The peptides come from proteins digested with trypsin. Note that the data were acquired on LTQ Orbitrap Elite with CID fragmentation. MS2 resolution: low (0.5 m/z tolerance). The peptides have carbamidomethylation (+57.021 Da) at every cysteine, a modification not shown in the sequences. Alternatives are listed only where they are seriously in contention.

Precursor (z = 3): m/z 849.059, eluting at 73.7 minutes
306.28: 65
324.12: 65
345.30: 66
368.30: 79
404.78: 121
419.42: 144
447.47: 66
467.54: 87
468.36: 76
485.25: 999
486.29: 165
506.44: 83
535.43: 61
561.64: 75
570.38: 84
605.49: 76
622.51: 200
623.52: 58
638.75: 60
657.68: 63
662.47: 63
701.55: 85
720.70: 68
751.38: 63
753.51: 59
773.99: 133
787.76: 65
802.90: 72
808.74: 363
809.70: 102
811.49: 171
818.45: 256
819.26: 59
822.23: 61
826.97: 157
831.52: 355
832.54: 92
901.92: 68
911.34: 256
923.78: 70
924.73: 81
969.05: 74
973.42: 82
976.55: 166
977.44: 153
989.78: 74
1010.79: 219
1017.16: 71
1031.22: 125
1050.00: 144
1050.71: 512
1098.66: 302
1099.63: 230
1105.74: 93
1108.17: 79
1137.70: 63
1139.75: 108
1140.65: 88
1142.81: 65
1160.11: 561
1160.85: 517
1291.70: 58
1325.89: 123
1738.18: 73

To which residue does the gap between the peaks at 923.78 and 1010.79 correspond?
Difference 87.01, in line with serine (S) (residue mass 87.03).

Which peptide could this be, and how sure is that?
ILGYFMDQHDSVESDWHPVNR (prob. 99%)

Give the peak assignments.
y4 (485.25), y5 (622.51), y6 (808.74), y6^2+ (404.78), y7 (923.78), y8 (1010.79), y9 (1139.75), y9^2+ (570.38), y11 (1325.89), y15^2+ (911.34), y16^2+ (976.55), y17^2+ (1050.00), y19^2+ (1160.11), y19^3+ (773.99), b4 (447.47), b9 (1105.74), b15 (1738.18), b17^2+ (1031.22), y4-18 (467.54), y5-17 (605.49), a4 (419.42), y4 isotope (486.29), y5 isotope (623.52), y6 isotope (809.70), y9 isotope (1140.65)